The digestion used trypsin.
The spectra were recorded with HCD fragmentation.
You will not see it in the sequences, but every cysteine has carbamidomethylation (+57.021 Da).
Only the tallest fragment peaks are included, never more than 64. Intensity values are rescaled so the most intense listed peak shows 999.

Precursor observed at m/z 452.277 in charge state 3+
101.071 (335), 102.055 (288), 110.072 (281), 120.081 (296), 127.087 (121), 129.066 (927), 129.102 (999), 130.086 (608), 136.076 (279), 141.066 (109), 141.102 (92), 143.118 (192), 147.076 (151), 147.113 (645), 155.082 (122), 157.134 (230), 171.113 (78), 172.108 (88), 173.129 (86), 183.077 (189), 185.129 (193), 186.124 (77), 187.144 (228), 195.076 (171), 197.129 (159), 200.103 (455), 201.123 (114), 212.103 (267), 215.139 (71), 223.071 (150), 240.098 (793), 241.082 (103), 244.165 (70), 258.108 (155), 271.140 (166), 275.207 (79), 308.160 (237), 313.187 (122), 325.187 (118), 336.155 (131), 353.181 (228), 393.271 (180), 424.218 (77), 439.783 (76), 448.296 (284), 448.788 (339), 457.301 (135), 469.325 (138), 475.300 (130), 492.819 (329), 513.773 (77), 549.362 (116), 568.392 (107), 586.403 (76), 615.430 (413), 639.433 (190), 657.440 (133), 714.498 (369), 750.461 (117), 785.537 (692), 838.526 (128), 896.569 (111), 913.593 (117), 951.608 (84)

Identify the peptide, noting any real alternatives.
EQLAQAVARIKK, very strong

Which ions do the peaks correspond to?
m/z 101.071: imm Q
m/z 102.055: a1
m/z 129.102: y1-H2O
m/z 130.086: y1-NH3
m/z 147.113: y1
m/z 240.098: b2-H2O
m/z 241.082: b2-NH3
m/z 258.108: b2
m/z 271.140: internal AQA
m/z 275.207: y2
m/z 313.187: internal QLA
m/z 353.181: b3-H2O
m/z 393.271: y7 2+
m/z 424.218: b4-H2O
m/z 448.788: y8-NH3 2+
m/z 457.301: y8 2+
m/z 469.325: internal ARIK
m/z 492.819: y9 2+
m/z 549.362: y10 2+
m/z 615.430: y5
m/z 714.498: y6
m/z 785.537: y7
m/z 896.569: y8-NH3
m/z 913.593: y8

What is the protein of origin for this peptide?
Vigilin (Hdlbp, Q8VDJ3), residues 275 to 286.

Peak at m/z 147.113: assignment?
You are looking at y1 at m/z 147.113, which corresponds to the last residue (K), charge 1+.

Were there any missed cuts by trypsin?
The chain stayed uncut after R9 and K11, which makes 2.

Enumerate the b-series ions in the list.
b2.